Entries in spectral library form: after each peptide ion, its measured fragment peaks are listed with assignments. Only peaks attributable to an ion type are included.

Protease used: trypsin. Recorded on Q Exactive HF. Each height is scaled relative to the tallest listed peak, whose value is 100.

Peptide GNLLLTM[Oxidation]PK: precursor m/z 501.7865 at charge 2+
129.10|100 (y1-H2O)
130.09|14 (y1-NH3)
147.11|19 (y1)
155.05|16 (b2-NH3)
172.07|59 (b2)
226.16|11 (y2-H2O)
244.17|55 (y2)
285.16|22 (b3)
327.20|14 (y3-CH4SO)
428.25|9 (y4-CH4SO)
492.25|11 (y4)
541.33|21 (y5-CH4SO)
605.33|16 (y5)
654.42|18 (y6-CH4SO)
Match probability: 0.99

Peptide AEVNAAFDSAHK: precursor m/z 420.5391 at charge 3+
120.08|50 (imm F)
129.10|100 (y1-H2O)
130.09|16 (y1-NH3)
147.11|22 (y1)
173.09|34 (a2)
201.09|15 (b2)
266.16|15 (y2-H2O)
284.17|18 (y2)
442.24|13 (y4)
557.27|12 (y5)
704.33|14 (y6)
775.36|13 (y7)
846.42|7 (y8)
Match probability: 0.99